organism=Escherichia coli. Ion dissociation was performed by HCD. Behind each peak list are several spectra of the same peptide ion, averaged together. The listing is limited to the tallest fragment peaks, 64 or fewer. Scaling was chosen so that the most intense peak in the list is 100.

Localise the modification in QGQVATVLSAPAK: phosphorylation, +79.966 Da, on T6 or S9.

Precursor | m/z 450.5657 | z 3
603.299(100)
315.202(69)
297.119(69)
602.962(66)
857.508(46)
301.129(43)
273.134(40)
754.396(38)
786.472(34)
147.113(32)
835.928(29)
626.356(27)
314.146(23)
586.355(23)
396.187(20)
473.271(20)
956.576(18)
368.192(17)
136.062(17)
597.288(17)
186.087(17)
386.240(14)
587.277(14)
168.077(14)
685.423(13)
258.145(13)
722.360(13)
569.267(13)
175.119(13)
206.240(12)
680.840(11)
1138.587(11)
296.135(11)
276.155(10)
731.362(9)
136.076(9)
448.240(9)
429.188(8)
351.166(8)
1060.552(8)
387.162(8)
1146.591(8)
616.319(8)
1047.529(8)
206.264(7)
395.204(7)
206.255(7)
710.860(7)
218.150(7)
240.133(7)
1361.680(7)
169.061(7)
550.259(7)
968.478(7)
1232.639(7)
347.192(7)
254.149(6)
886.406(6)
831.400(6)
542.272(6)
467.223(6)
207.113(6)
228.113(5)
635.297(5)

Result: site T6, QGQVAT(ph)VLSAPAK. The ion evidence from y5 at 473.271, y6 at 586.355 and y7 at 685.423 matches a modified T6 and not a modification on S9.

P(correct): 99%
Ion assignments: y1 (147.113) | y2 (218.150) | y3 (315.202) | y4 (386.240) | y5 (473.271) | y6 (586.355) | y7 (685.423) | b2 (186.087) | b3 (314.146) | y11-H2O (1146.591) | b2-H2O (168.077) | b2-NH3 (169.061) | b3-H2O (296.135) | b3-NH3 (297.119) | b4-H2O (395.204) | b4-NH3 (396.187) | b5-NH3 (467.223) | int. APA (240.133)